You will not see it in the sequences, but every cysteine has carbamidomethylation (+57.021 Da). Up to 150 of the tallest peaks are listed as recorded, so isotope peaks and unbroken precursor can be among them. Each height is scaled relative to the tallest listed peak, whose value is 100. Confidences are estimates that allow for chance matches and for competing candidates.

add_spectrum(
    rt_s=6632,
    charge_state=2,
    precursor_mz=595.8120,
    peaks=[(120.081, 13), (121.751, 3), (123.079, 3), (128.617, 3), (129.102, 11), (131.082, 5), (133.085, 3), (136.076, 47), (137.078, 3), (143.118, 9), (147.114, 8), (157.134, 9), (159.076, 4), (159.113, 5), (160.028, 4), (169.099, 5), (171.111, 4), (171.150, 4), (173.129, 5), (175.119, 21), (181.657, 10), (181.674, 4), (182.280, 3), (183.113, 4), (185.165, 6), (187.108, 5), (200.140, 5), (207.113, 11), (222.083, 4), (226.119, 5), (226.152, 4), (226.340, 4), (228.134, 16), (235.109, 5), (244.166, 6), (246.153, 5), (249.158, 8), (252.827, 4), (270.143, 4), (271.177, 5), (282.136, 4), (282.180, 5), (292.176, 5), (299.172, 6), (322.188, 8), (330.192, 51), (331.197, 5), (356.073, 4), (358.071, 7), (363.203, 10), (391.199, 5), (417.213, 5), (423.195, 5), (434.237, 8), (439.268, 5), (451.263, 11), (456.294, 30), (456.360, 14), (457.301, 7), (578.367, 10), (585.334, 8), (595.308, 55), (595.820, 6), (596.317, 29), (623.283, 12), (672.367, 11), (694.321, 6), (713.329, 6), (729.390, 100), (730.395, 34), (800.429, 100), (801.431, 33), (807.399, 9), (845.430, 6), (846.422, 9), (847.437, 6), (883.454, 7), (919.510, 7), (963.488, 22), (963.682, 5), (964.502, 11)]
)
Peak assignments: 800.43 is y8, 729.39 is y7, 136.08 is immonium Y, 730.40 is y7 isotope, 801.43 is y8 isotope, 456.29 is y4, 963.49 is y9, 175.12 is y1, 228.13 is b3, 207.11 is int YA-CO, 672.37 is y6, 363.20 is a4, 143.12 is int GL-CO, 585.33 is y5, 457.30 is y4 isotope, 439.27 is y4-NH3, 282.18 is int PIA, 391.20 is b4, 235.11 is int YA, 246.15 is y2, 200.14 is a3, 171.11 is int GL, 137.08 is immonium Y isotope
Possible sequences:
1. GGLYAGSEPIAR (99%)
Mods: none
Chemical formula: C52H83N15O17
Theoretical neutral mass: 1189.6091 Da
Mass error: +0.3 ppm
Explained intensity: 51%
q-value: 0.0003
From protein: Antitoxin VapB26 (vapB26, O53778)
Species: Mycobacterium tuberculosis
Residues the ladder does not order: G1-L3, P9-I10

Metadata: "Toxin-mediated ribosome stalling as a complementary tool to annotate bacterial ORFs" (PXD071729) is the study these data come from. The sample comes from Mycobacterium tuberculosis H37Rv. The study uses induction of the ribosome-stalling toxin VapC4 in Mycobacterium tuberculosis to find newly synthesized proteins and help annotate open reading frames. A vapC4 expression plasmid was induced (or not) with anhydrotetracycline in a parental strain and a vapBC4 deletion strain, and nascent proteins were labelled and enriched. Enzyme used for proteolysis: trypsin. The instrument was Orbitrap Eclipse.